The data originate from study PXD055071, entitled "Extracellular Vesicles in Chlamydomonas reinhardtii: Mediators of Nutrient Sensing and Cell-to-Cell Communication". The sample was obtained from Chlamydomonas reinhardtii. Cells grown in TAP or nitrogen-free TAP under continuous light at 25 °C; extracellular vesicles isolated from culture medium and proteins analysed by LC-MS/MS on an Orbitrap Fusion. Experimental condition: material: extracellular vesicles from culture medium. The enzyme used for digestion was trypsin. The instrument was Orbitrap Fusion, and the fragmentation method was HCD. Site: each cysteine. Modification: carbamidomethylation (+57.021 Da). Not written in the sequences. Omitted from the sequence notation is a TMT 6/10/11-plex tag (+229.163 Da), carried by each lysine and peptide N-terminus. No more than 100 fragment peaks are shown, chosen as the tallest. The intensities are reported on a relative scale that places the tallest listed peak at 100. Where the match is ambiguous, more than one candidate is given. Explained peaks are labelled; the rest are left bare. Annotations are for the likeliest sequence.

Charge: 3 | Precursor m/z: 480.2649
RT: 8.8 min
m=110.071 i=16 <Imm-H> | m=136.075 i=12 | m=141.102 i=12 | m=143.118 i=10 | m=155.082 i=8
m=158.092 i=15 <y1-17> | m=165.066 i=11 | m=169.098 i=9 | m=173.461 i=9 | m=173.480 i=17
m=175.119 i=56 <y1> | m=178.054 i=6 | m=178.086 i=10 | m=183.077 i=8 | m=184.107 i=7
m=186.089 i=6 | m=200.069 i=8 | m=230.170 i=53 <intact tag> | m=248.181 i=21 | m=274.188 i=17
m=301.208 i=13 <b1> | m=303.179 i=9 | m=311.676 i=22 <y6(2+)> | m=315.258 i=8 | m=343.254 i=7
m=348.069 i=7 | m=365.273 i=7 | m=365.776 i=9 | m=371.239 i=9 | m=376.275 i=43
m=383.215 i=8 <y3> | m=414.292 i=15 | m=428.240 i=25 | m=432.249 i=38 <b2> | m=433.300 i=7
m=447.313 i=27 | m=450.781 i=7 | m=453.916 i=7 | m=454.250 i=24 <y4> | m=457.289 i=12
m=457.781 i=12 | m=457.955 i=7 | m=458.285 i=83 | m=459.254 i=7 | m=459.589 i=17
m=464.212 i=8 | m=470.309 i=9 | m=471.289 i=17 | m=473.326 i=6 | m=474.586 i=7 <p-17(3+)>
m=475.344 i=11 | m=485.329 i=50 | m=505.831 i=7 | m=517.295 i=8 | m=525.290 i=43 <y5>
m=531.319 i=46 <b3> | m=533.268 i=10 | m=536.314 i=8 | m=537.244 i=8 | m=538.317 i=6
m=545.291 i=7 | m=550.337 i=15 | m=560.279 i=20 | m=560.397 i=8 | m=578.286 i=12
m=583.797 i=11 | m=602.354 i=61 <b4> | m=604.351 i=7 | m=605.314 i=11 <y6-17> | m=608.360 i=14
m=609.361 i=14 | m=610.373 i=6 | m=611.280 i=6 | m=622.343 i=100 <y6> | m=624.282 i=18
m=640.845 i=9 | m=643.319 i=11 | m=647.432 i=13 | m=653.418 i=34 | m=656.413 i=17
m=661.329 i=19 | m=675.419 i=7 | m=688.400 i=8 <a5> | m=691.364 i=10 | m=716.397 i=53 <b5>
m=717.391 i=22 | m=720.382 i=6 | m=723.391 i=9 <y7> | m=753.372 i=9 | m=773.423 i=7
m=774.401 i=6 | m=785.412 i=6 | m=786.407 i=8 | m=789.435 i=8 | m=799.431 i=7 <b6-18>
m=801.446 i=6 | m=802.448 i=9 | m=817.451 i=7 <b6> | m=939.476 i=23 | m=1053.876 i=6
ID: AMVANTPAAHAR
Assignment confidence: 0.99
Could also be: none
Mass error: +1.1 ppm; Explained intensity: 37%; Bond coverage: 10 of 11; Organism: Chlamydomonas reinhardtii; Residues whose order the peaks leave open: H10-A11